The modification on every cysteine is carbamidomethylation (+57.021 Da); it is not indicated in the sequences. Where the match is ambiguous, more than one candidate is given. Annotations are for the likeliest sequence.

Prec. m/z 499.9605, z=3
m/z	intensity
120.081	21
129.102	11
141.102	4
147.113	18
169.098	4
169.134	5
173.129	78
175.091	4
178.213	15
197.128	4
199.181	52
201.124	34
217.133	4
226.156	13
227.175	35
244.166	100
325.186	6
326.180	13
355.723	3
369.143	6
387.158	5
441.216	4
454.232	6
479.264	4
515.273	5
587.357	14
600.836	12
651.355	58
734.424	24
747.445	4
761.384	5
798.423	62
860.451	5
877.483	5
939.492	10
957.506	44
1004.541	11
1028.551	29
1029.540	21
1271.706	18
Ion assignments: [(147.113, "y1 +K"), (244.166, "y2 +P"), (747.445, "y6"), (1004.541, "y8 +QE"), (600.836, "y10(2+) +PV"), (1271.706, "y11 +A"), (227.175, "b2 +LL"), (129.102, "y1-H2O"), (226.156, "y2-H2O"), (199.181, "a2"), (325.186, "internal PVQ"), (454.232, "internal PVQE"), (120.081, "immonium F")]
Suggested sequence: LLAPVQEIFKDPK
Assignment confidence: 99%
Error: -0.4 ppm
Bond coverage: 6 of 12
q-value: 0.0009
From protein: Tyrosine--tRNA ligase (LOC113503429, A0A7E5WK95)
Residues: 320-332
Taxon: Trichoplusia ni

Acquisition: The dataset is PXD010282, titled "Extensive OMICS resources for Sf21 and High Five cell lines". The study covers Spodoptera frugiperda and Trichoplusia ni. Sample details: strain: High Five; material: cells; extract: tryptic peptides, high pH reversed-phase prefractionated; method: MaxQuant Andromeda peak list, HCD FTMS. The protease here was trypsin. The peak lists were processed by MaxQuant, which moves fragments of known charge to their 1+ m/z.